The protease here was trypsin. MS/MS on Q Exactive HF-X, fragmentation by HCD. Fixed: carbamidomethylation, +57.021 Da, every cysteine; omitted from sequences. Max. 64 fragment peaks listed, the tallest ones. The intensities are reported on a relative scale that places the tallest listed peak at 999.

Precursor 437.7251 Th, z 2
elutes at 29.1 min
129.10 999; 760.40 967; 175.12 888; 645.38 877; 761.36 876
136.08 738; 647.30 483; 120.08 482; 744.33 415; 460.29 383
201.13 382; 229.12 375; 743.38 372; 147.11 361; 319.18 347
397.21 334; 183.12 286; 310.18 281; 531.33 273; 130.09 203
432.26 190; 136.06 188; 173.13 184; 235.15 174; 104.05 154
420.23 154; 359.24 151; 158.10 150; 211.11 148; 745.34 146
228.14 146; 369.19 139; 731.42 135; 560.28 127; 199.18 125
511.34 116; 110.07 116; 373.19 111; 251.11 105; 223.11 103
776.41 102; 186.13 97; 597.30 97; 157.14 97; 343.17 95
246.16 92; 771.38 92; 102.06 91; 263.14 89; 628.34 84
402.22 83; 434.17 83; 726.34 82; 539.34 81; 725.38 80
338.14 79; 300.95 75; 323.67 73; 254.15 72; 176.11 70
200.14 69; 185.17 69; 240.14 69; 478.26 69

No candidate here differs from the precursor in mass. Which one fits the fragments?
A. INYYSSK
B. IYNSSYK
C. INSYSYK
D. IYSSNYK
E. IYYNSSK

C. Matching b and y ions: 4 for A, 4 for B, 6 for C, 3 for D and 2 for E.

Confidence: 99%
Fragment matches: y(1)-18 = 129.10, y(1)-17 = 130.09, Imm-Y = 136.08, y(1) = 147.11, a(2) = 200.14, b(2)-17 = 211.11, b(2) = 228.14, y(2) = 310.18, internal-SYS = 338.14, y(3) = 397.21, y(4) = 560.28, y(6)-17 = 744.33, y(6) = 761.36